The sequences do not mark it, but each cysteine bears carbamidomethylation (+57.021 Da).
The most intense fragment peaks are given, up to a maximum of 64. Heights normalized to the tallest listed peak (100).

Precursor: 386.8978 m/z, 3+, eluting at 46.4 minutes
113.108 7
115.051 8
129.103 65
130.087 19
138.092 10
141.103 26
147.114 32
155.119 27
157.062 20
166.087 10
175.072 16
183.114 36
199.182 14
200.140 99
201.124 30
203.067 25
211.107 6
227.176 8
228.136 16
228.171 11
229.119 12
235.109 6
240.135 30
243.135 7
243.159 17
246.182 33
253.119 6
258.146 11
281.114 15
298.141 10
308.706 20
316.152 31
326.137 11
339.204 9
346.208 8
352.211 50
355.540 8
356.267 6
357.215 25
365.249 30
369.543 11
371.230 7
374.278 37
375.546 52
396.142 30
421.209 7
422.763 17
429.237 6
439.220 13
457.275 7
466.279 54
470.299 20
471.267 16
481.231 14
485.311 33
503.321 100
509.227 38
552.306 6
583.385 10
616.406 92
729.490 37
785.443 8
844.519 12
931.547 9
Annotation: 129.103 (y1-H2O), 130.087 (y1-NH3), 147.114 (y1), 175.072 (int. SD-CO), 183.114 (int. LS-H2O), 199.182 (int. LL-CO), 200.140 (a2), 201.124 (int. LS), 203.067 (int. SD), 211.107 (b2-NH3), 227.176 (int. LL), 228.136 (b2), 228.171 (y2-H2O), 229.119 (int. DL), 240.135 (int. EK-H2O), 243.135 (int. LE), 243.159 (y4-H2O^2), 246.182 (y2), 258.146 (int. EK), 298.141 (b3-NH3), 308.706 (y5^2), 316.152 (int. LSD), 339.204 (int. EKV-H2O), 356.267 (y3-H2O), 357.215 (int. EKV), 365.249 (y6^2), 371.230 (int. LEK), 374.278 (y3), 422.763 (y7^2), 429.237 (int. LSDL), 457.275 (y8-H2O^2), 466.279 (y8^2), 470.299 (int. LEKV), 485.311 (y4-H2O), 503.321 (y4), 616.406 (y5), 729.490 (y6), 844.519 (y7), 931.547 (y8)
Candidates: {"NLSDLLEKVK": "99%"}
Mods: none | Calculated monoisotopic mass: 1157.6656 Da | Matched intensity: 71% | From protein: Protein O-glucosyltransferase 3 (POGLUT3, Q7Z4H8) | Residues: 419-428 | Organism: Homo sapiens | Observed mass: 1157.672 Da

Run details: Sample origin: Homo sapiens. Peptides were generated by digestion with trypsin. Fragment ions were generated by HCD.